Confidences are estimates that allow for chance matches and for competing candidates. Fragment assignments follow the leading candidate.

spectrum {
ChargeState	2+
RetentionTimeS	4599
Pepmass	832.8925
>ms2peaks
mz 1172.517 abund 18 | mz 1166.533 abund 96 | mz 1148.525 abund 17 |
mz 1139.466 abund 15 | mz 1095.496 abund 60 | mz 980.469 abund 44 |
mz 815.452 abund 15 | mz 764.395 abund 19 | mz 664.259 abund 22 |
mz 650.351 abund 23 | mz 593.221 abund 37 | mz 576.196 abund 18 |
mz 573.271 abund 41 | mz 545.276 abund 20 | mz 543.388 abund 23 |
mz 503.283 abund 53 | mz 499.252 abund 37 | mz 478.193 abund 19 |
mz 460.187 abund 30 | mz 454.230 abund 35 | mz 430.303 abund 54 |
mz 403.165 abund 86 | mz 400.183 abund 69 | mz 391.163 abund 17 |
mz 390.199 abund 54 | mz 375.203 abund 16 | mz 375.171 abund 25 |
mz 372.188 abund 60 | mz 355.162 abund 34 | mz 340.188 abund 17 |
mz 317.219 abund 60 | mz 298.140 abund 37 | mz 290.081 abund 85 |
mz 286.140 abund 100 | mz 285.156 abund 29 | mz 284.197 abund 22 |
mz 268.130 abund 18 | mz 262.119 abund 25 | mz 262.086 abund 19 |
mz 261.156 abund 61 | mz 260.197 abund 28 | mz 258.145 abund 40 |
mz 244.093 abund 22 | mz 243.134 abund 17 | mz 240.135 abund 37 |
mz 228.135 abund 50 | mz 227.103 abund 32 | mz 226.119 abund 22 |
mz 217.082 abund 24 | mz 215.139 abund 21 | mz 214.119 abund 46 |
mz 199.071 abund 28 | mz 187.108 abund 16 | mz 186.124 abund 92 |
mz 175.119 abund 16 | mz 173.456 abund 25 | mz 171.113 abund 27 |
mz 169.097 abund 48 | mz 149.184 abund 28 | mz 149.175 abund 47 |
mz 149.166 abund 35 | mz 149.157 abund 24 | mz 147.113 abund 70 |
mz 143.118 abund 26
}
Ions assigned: [(147.113, "y1"), (258.145, "a3"), (261.156, "y2"), (268.130, "b3-H2O"), (285.156, "internal GIN"), (286.140, "b3"), (372.188, "y3-H2O"), (375.203, "internal NFI"), (390.199, "y3"), (391.163, "internal ENF"), (400.183, "b4"), (478.193, "internal SENF"), (499.252, "b5"), (503.283, "y4"), (650.351, "y5"), (764.395, "y6"), (980.469, "y8"), (1095.496, "y9"), (1148.525, "y10-H2O"), (1166.533, "y10")]
Top candidate: DGINVAN(deam)SENFIENK (confident)
Formula: C70H109N19O28
Calculated mass: 1663.7689 Da
Precursor error: +0.9 ppm
Bond coverage: 11 of 14
Protein: Uncharacterized protein (HMPREF0397_0243, D5RAK8)
Residues whose order the peaks leave open: D1-I3, S8-E9

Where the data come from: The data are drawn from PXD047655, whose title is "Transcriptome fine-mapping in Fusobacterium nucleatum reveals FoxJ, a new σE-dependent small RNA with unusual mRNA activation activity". Species: Fusobacterium nucleatum subsp. nucleatum ATCC 23726. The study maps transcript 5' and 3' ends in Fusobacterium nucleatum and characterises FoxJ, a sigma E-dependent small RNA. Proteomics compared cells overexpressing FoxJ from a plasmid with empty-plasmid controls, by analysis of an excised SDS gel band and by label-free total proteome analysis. Sample conditions: strain: ATCC 23726; material: cells; genome: NZ_CP028109.1. The peptides come from proteins digested with trypsin. Precursors were fragmented using HCD; instrument: Orbitrap Fusion.